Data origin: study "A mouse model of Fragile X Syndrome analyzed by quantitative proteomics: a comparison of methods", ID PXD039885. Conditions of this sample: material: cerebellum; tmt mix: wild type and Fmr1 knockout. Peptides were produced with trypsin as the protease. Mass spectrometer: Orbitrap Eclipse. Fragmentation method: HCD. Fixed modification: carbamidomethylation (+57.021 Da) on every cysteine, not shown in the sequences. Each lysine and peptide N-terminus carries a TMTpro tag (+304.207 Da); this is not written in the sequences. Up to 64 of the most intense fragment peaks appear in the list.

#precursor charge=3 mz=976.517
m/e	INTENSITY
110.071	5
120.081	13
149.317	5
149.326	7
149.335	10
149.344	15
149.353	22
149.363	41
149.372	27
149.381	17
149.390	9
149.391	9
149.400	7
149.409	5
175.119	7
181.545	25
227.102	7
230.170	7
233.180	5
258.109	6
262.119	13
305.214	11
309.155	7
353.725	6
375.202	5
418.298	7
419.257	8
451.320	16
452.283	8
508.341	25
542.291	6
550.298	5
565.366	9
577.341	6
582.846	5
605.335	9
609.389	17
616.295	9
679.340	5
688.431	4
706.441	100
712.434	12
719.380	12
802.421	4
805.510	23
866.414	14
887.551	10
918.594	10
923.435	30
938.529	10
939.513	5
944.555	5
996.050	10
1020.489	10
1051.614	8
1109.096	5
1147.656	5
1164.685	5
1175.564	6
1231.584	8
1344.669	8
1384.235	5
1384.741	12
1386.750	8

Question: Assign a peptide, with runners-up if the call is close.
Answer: {"NWNM(+15.99)GPPGGLQEFNFIVPTGK": 0.99}

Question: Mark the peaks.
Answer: [(120.08, "Imm-F"), (258.11, "int(QE)"), (262.12, "int(FN)"), (305.21, "whole tag"), (309.16, "int(GPPG)"), (353.73, "y4++"), (375.20, "int(NFI)"), (419.26, "b1"), (451.32, "y1"), (508.34, "y2"), (550.30, "int(PPGGLQ)"), (577.34, "a2"), (605.34, "b2"), (609.39, "y3"), (688.43, "y4-H2O"), (706.44, "y4"), (719.38, "b3"), (802.42, "b4-CH4SO"), (805.51, "y5"), (866.41, "b4"), (918.59, "y6"), (923.44, "b5"), (1020.49, "b6"), (1231.58, "b9"), (1344.67, "b10")]

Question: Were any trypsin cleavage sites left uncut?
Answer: Zero missed sites.

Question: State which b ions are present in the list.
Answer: b1, b2, b3, b4, b5, b6, b9 and b10.